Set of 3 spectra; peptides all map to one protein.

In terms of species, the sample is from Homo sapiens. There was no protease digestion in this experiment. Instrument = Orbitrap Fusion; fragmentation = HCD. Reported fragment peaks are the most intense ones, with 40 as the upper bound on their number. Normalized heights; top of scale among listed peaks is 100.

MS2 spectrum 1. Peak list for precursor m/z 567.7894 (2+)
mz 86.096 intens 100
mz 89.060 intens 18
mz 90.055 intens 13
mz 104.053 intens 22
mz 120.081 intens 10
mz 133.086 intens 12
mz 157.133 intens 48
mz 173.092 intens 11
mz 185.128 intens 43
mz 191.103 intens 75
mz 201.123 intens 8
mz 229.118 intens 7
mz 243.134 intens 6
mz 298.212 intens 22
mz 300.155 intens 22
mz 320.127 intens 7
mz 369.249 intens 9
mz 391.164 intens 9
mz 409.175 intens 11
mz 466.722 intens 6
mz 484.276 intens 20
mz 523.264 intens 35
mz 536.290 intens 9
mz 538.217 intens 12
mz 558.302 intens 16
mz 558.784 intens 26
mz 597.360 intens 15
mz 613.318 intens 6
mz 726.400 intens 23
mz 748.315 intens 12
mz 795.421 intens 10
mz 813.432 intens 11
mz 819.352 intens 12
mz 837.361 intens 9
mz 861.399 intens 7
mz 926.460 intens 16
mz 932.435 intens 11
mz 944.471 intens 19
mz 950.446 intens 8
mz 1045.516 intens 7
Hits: {"ALIADLESMTA": "99%"}
Fragment assignments:
mz 86.096 intens 100 "Imm-L/I"
mz 89.060 intens 18 "?"
mz 90.055 intens 13 "y1"
mz 104.053 intens 22 "Imm-M"
mz 120.081 intens 10 "?"
mz 133.086 intens 12 "?"
mz 157.133 intens 48 "a2"
mz 173.092 intens 11 "y2-H2O"
mz 185.128 intens 43 "b2"
mz 191.103 intens 75 "y2"
mz 201.123 intens 8 "int. DL-CO"
mz 229.118 intens 7 "int. DL"
mz 243.134 intens 6 "int. LE"
mz 298.212 intens 22 "b3"
mz 300.155 intens 22 "int. IAD"
mz 320.127 intens 7 "int. SMT"
mz 369.249 intens 9 "b4"
mz 391.164 intens 9 "y4-H2O"
mz 409.175 intens 11 "y4"
mz 466.722 intens 6 "?"
mz 484.276 intens 20 "b5"
mz 523.264 intens 35 "?"
mz 536.290 intens 9 "?"
mz 538.217 intens 12 "y5"
mz 558.302 intens 16 "?"
mz 558.784 intens 26 "precursor-H2O++"
mz 597.360 intens 15 "b6"
mz 613.318 intens 6 "?"
mz 726.400 intens 23 "b7"
mz 748.315 intens 12 "y7-H2O"
mz 795.421 intens 10 "b8-H2O"
mz 813.432 intens 11 "b8"
mz 819.352 intens 12 "y8-H2O"
mz 837.361 intens 9 "y8"
mz 861.399 intens 7 "?"
mz 926.460 intens 16 "b9-H2O"
mz 932.435 intens 11 "y9-H2O"
mz 944.471 intens 19 "b9"
mz 950.446 intens 8 "y9"
mz 1045.516 intens 7 "b10"

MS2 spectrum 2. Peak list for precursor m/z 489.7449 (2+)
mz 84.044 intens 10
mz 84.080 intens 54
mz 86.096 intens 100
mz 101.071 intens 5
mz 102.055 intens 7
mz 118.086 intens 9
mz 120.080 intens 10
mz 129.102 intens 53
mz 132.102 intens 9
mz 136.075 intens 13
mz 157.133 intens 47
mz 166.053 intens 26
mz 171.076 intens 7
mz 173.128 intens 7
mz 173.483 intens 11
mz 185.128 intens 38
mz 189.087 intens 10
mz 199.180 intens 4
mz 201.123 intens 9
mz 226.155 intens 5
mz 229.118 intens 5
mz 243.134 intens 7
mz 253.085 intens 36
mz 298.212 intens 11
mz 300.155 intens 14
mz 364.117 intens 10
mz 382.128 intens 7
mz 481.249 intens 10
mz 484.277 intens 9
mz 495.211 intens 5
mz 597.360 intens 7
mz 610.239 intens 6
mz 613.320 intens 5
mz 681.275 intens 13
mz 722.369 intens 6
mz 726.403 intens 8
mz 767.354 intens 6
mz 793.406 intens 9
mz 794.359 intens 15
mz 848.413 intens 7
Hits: {"ALIADLESM(+15.99)": "99%"}
Fragment assignments:
mz 84.044 intens 10 "Imm-E-H2O"
mz 84.080 intens 54 "?"
mz 86.096 intens 100 "Imm-L/I"
mz 101.071 intens 5 "?"
mz 102.055 intens 7 "Imm-E"
mz 118.086 intens 9 "?"
mz 120.080 intens 10 "?"
mz 129.102 intens 53 "?"
mz 132.102 intens 9 "?"
mz 136.075 intens 13 "?"
mz 157.133 intens 47 "a2"
mz 166.053 intens 26 "y1"
mz 171.076 intens 7 "?"
mz 173.128 intens 7 "?"
mz 173.483 intens 11 "?"
mz 185.128 intens 38 "b2"
mz 189.087 intens 10 "y2-CH4SO"
mz 199.180 intens 4 "?"
mz 201.123 intens 9 "int. DL-CO"
mz 226.155 intens 5 "?"
mz 229.118 intens 5 "int. DL"
mz 243.134 intens 7 "int. LE"
mz 253.085 intens 36 "y2"
mz 298.212 intens 11 "b3"
mz 300.155 intens 14 "int. IAD"
mz 364.117 intens 10 "y3-H2O"
mz 382.128 intens 7 "y3"
mz 481.249 intens 10 "?"
mz 484.277 intens 9 "b5"
mz 495.211 intens 5 "y4"
mz 597.360 intens 7 "b6"
mz 610.239 intens 6 "y5"
mz 613.320 intens 5 "?"
mz 681.275 intens 13 "y6"
mz 722.369 intens 6 "?"
mz 726.403 intens 8 "b7"
mz 767.354 intens 6 "?"
mz 793.406 intens 9 "?"
mz 794.359 intens 15 "y7"
mz 848.413 intens 7 "?"

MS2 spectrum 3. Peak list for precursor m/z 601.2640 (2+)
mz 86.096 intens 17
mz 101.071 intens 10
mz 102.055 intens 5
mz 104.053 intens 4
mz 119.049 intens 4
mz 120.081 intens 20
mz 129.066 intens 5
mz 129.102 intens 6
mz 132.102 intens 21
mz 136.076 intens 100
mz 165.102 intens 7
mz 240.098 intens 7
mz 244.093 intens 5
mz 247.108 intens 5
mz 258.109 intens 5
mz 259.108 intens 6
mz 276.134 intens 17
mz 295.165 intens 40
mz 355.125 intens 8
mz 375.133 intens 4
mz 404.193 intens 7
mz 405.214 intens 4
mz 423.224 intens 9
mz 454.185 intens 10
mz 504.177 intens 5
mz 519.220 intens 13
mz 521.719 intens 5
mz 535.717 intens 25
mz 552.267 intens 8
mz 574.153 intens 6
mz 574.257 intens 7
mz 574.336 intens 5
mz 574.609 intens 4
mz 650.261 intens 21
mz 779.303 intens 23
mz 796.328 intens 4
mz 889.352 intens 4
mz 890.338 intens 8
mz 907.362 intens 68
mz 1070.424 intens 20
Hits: {"FQQDMEQYL": "99%"}
Fragment assignments:
mz 86.096 intens 17 "Imm-L/I"
mz 101.071 intens 10 "Imm-Q"
mz 102.055 intens 5 "Imm-E"
mz 104.053 intens 4 "Imm-M"
mz 119.049 intens 4 "?"
mz 120.081 intens 20 "Imm-F"
mz 129.066 intens 5 "?"
mz 129.102 intens 6 "?"
mz 132.102 intens 21 "y1"
mz 136.076 intens 100 "Imm-Y"
mz 165.102 intens 7 "?"
mz 240.098 intens 7 "int. EQ-H2O"
mz 244.093 intens 5 "int. QD"
mz 247.108 intens 5 "?"
mz 258.109 intens 5 "int. EQ"
mz 259.108 intens 6 "b2-NH3"
mz 276.134 intens 17 "b2"
mz 295.165 intens 40 "y2"
mz 355.125 intens 8 "?"
mz 375.133 intens 4 "int. QDM"
mz 404.193 intens 7 "b3"
mz 405.214 intens 4 "y3-H2O"
mz 423.224 intens 9 "y3"
mz 454.185 intens 10 "?"
mz 504.177 intens 5 "int. QDME"
mz 519.220 intens 13 "b4"
mz 521.719 intens 5 "?"
mz 535.717 intens 25 "?"
mz 552.267 intens 8 "y4"
mz 574.153 intens 6 "?"
mz 574.257 intens 7 "?"
mz 574.336 intens 5 "?"
mz 574.609 intens 4 "?"
mz 650.261 intens 21 "b5"
mz 779.303 intens 23 "b6"
mz 796.328 intens 4 "?"
mz 889.352 intens 4 "b7-H2O"
mz 890.338 intens 8 "b7-NH3"
mz 907.362 intens 68 "b7"
mz 1070.424 intens 20 "b8"

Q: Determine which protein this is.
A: Dysbindin (DTNBP1, Q96EV8).

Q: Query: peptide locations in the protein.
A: ALIADLESM (106-114), ALIADLESMTA (106-116), FQQDMEQYL (203-211).

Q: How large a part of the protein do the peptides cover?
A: Residue count: 20 covered of 351 total (6%).